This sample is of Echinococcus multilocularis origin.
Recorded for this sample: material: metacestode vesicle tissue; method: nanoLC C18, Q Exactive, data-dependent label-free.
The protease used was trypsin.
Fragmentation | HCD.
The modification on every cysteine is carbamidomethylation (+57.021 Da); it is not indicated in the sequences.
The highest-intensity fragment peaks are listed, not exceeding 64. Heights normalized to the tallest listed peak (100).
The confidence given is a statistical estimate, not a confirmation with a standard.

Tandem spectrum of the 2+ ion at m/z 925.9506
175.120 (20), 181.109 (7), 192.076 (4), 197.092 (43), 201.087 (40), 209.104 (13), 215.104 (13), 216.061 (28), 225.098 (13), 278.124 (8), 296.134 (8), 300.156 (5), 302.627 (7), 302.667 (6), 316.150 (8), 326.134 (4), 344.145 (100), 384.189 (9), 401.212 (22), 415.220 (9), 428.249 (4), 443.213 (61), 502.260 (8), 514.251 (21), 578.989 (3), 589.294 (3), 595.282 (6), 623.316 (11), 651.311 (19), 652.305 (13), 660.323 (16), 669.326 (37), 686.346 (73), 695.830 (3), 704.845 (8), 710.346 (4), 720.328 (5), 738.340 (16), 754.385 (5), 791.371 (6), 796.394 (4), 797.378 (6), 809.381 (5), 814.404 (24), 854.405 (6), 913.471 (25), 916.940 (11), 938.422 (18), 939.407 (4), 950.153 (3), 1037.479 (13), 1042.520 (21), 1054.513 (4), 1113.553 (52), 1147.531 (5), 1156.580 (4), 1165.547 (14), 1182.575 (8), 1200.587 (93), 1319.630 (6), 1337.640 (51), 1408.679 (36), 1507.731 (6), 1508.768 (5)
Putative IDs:
1. [Acetyl]-TAEVAHSAEVQPSTPER [99%]
Modified residues: acetylation on the N-terminus; Cleavages seen: 14 of 16; Species: Echinococcus multilocularis; Neutral mass: 1849.887 Da; Order taken from the database: T1-A2, P15-E16
Annotated peaks:
b3 344.145
y11 1200.587
y6 686.346
b4 443.213
y10 1113.553
y12 1337.640
b2-H2O 197.092
internal AE 201.087
y12^2 669.326
y13 1408.679
y8 913.471
y7 814.404
y3 401.212
y9 1042.520
b5 514.251
y1 175.120
b6 651.311
b9 938.422
y12-H2O^2 660.323
b7 738.340
b11 1165.547
b2 215.104
internal AH 209.104
b10 1037.479
internal HS 225.098
parent-H2O^2 916.940
a6 623.316
y3-NH3 384.189
a4 415.220
y13^2 704.845
y4 502.260
a3 316.150
y11-H2O 1182.575
internal AHS 296.134
internal AHS-H2O 278.124
internal AH-CO 181.109
b8-H2O 791.371
y7-NH3 797.378
y14 1507.731
y12-H2O 1319.630
internal AEV 300.156
b8 809.381
b11-H2O 1147.531
b7-H2O 720.328
y14^2 754.385
a7 710.346
b3-H2O 326.134
y7-H2O 796.394
y5 589.294
y13-H2O^2 695.830